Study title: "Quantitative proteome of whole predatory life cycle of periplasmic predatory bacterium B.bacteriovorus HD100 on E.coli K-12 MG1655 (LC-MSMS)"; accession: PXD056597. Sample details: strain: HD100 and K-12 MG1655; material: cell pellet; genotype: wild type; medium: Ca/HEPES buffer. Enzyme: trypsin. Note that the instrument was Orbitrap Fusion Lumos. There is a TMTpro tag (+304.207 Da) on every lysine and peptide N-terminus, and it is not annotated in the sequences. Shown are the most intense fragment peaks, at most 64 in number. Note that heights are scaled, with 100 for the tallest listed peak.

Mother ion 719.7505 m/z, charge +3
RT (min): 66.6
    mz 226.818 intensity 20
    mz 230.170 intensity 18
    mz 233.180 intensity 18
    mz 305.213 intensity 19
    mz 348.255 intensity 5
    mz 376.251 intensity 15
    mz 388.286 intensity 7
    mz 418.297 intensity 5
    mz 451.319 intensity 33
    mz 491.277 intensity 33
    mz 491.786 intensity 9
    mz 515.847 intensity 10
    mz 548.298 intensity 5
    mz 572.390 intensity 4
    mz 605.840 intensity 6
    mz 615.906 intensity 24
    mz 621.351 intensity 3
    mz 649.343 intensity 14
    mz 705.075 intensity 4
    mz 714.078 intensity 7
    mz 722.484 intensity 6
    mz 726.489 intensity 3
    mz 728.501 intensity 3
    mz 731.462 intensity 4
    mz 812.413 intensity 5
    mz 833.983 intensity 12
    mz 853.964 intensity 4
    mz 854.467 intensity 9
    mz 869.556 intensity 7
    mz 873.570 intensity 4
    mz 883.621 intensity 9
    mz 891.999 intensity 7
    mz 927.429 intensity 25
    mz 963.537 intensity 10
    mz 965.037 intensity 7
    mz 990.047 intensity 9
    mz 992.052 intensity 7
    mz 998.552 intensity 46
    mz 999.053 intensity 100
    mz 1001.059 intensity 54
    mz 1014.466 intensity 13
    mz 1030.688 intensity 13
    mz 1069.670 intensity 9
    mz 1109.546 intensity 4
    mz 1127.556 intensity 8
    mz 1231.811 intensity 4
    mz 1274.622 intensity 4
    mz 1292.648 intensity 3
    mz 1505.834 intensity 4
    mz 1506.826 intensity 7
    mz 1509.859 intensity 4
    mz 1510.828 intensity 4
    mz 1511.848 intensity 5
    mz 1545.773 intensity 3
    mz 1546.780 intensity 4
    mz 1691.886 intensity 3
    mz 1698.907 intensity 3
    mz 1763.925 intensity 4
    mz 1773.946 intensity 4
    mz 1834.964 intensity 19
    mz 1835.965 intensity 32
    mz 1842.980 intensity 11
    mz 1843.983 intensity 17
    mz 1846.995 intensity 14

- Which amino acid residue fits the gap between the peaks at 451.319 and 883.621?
  Gap 432.302: lysine (K) with a TMTpro tag, residue mass 432.302.

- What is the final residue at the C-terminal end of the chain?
  That is lysine (K).

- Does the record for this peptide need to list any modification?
  Negative.

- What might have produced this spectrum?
  ADGTYDSIFKK
ID confidence: very high, 99%
Alternative assignments: none in contention

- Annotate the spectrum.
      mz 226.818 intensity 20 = ?
    mz 230.170 intensity 18 = ?
    mz 233.180 intensity 18 = ?
    mz 305.213 intensity 19 = tag ion
    mz 348.255 intensity 5 = a1+
    mz 376.251 intensity 15 = b1+
    mz 388.286 intensity 7 = ?
    mz 418.297 intensity 5 = ?
    mz 451.319 intensity 33 = y1+
    mz 491.277 intensity 33 = b2+
    mz 491.786 intensity 9 = ?
    mz 515.847 intensity 10 = y3++
    mz 548.298 intensity 5 = b3+
    mz 572.390 intensity 4 = y4++
    mz 605.840 intensity 6 = ?
    mz 615.906 intensity 24 = y5++
    mz 621.351 intensity 3 = a4+
    mz 649.343 intensity 14 = b4+
    mz 705.075 intensity 4 = ?
    mz 714.078 intensity 7 = precursor-NH3+++
    mz 722.484 intensity 6 = ?
    mz 726.489 intensity 3 = ?
    mz 728.501 intensity 3 = ?
    mz 731.462 intensity 4 = ?
    mz 812.413 intensity 5 = b5+
    mz 833.983 intensity 12 = y9++
    mz 853.964 intensity 4 = b10++
    mz 854.467 intensity 9 = ?
    mz 869.556 intensity 7 = ?
    mz 873.570 intensity 4 = ?
    mz 883.621 intensity 9 = y2+
    mz 891.999 intensity 7 = ?
    mz 927.429 intensity 25 = b6+
    mz 963.537 intensity 10 = ?
    mz 965.037 intensity 7 = ?
    mz 990.047 intensity 9 = ?
    mz 992.052 intensity 7 = ?
    mz 998.552 intensity 46 = ?
    mz 999.053 intensity 100 = ?
    mz 1001.059 intensity 54 = ?
    mz 1014.466 intensity 13 = b7+
    mz 1030.688 intensity 13 = y3+
    mz 1069.670 intensity 9 = ?
    mz 1109.546 intensity 4 = b8-H2O+
    mz 1127.556 intensity 8 = b8+
    mz 1231.811 intensity 4 = ?
    mz 1274.622 intensity 4 = b9+
    mz 1292.648 intensity 3 = ?
    mz 1505.834 intensity 4 = ?
    mz 1506.826 intensity 7 = ?
    mz 1509.859 intensity 4 = ?
    mz 1510.828 intensity 4 = ?
    mz 1511.848 intensity 5 = ?
    mz 1545.773 intensity 3 = ?
    mz 1546.780 intensity 4 = ?
    mz 1691.886 intensity 3 = ?
    mz 1698.907 intensity 3 = ?
    mz 1763.925 intensity 4 = ?
    mz 1773.946 intensity 4 = ?
    mz 1834.964 intensity 19 = ?
    mz 1835.965 intensity 32 = ?
    mz 1842.980 intensity 11 = ?
    mz 1843.983 intensity 17 = ?
    mz 1846.995 intensity 14 = ?

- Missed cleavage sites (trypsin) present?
  1 altogether: after K10.

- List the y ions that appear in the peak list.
  y1, y2, y3, y4, y5 and y9.

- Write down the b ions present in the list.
  b1, b2, b3, b4, b5, b6, b7, b8, b9 and b10.

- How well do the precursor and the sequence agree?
  From the calculated m/z, 719.7506, an error of -0.1 ppm follows.